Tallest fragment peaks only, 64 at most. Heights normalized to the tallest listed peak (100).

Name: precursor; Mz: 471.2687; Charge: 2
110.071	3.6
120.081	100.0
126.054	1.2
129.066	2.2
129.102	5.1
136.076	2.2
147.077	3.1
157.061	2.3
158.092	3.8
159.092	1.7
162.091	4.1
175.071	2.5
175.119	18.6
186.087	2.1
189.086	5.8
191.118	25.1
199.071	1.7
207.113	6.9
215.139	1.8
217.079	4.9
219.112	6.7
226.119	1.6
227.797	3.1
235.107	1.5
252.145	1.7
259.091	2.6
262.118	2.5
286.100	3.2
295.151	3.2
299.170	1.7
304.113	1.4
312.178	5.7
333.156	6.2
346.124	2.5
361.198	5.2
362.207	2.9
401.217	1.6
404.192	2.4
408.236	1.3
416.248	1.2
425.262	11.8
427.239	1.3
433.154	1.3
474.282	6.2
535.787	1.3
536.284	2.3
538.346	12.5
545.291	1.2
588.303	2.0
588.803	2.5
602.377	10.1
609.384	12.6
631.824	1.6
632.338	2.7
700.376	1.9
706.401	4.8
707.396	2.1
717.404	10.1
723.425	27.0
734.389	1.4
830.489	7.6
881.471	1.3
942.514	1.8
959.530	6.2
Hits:
1. QQFLHLR, 60%
2. QQFLLHR, 10%
What each peak is for the leading candidate: imm. H at 110.071, imm. F at 120.081, y1-NH3 at 158.092, y1 at 175.119, b3 at 404.192, y3-NH3 at 408.236, y3 at 425.262, y4 at 538.346
Apparently also in the isolation window: FSSEELDKLWR, 3+, precursor 470.57. Ions: b2 at 235.107, y2 at 361.198, y3 at 474.282, y4 at 602.377, y5 at 717.404, y6 at 830.489, y7 at 959.530

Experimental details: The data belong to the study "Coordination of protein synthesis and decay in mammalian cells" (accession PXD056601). The sample originates from Mus musculus. FASP digestion (TCEP reduction, iodoacetamide alkylation, trypsin/LysC), C18 StageTip desalting; nanoLC on 50 cm C18 column, 150 min gradient, Orbitrap Exploris 480, data-dependent HCD acquisition, label-free quantification. Protease used: trypsin. Measured on Orbitrap Exploris 480 (HCD).